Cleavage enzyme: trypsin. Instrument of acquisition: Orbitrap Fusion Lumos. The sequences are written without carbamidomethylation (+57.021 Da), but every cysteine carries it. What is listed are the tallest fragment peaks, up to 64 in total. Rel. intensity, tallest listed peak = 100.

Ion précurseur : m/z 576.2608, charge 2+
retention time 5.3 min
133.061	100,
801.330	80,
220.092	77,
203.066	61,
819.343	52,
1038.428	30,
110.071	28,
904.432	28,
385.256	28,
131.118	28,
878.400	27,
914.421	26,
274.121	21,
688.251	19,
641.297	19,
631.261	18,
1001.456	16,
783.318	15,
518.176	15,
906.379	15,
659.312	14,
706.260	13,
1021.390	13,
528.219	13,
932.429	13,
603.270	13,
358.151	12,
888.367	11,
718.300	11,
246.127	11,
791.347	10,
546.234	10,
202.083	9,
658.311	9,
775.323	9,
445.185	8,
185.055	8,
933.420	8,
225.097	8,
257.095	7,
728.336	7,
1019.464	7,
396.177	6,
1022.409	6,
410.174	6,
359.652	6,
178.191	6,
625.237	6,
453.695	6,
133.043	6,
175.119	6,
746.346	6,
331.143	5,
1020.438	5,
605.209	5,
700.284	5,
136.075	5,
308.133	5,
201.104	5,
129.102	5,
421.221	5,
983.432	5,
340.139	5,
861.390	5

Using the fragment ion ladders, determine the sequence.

Given a precursor m/z of 576.2608 and a charge of 2+, the neutral mass equals 1150.507 Da.

y ladder, starting at 19.018 for water plus a proton, read from the C-terminus:
y1 133.061: +114.043 = N
y2 220.092: +87.031 = S
y(n) 658.311: +438.219 = an unassigned stretch
y(n) 878.400: +220.089 = perhaps G + Y (order unknown)
y(n) 1038.428: +160.028 = C(+57.02)
The whole peptide (MH+) lies 113.09 above the last y ion, matching L/I

We read the b series from the N-terminus, starting from a proton (1.007):
b2 274.121: +273.114 = perhaps C(+57.02) + L/I, or S + W (order unknown)
b3 331.143: +57.022 = G
b5 631.261: +300.118 = perhaps H + Y, or N + W (order unknown)
b6 718.300: +87.039 = S
b7 819.343: +101.043 = T
b8 932.429: +113.086 = L/I
b9 1019.464: +87.035 = S
From the last b ion to the whole peptide (MH+, less water): 114.04 = N

From b 331.143, y 658.311 and the neutral mass: 163.07 = Y
From b 631.261, y 658.311 and the neutral mass: 137.05 = H

The matching peptide is ICGYHSTISN; 1150.508 Da is its calculated mass. Telling L from I takes more than these masses.

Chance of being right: 0.99
Interpreted peaks: y1 = 133.061 | y2 = 220.092 | y6 = 658.311 | y8 = 878.400 | y9 = 1038.428 | b2 = 274.121 | b3 = 331.143 | b5 = 631.261 | b6 = 718.300 | b6²⁺ = 359.652 | b7 = 819.343 | b7²⁺ = 410.174 | b8 = 932.429 | b9 = 1019.464 | y2-H2O = 202.083 | y2-NH3 = 203.066 | y9-NH3 = 1021.390 | b6-H2O = 700.284 | b7-H2O = 801.330 | b8-H2O = 914.421 | b9-H2O = 1001.456 | a2 = 246.127 | a5 = 603.270 | a7 = 791.347 | a8 = 904.432 | internal HS = 225.097 | internal GYH = 358.151 | internal GYHS = 445.185 | Imm-H = 110.071 | Imm-C(cam) = 133.043 | Imm-Y = 136.075